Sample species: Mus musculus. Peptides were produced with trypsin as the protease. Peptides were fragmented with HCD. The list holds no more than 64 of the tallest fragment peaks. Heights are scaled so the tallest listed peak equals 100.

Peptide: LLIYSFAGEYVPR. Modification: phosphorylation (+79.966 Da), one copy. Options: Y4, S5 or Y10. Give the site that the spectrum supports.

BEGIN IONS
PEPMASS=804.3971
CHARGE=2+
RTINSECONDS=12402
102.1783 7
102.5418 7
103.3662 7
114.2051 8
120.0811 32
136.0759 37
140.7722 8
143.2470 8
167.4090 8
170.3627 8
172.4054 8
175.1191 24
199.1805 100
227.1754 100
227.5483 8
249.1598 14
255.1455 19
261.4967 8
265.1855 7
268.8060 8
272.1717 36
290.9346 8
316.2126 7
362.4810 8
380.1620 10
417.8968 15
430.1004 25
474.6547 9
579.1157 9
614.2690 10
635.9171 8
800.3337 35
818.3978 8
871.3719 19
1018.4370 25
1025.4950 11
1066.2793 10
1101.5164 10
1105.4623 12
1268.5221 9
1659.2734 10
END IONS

The fragment evidence, y6 at 800.3337, y7 at 871.3719 and y8 at 1018.4370, agrees with Y10 but not with S5. Agreement with y6 at 800.3337, y7 at 871.3719 and y8 at 1018.4370 is found for Y10 but not for Y4. The site turns out to be Y10: LLIYSFAGEY(ph)VPR.

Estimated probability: 99%
Marked peaks:
120.0811  immonium F
136.0759  immonium Y
175.1191  y1
199.1805  a2
227.1754  b2
255.1455  y2-NH3
272.1717  y2
430.1004  internal GEY(ph)
614.2690  y4
800.3337  y6
871.3719  y7
1018.4370  y8
1105.4623  y9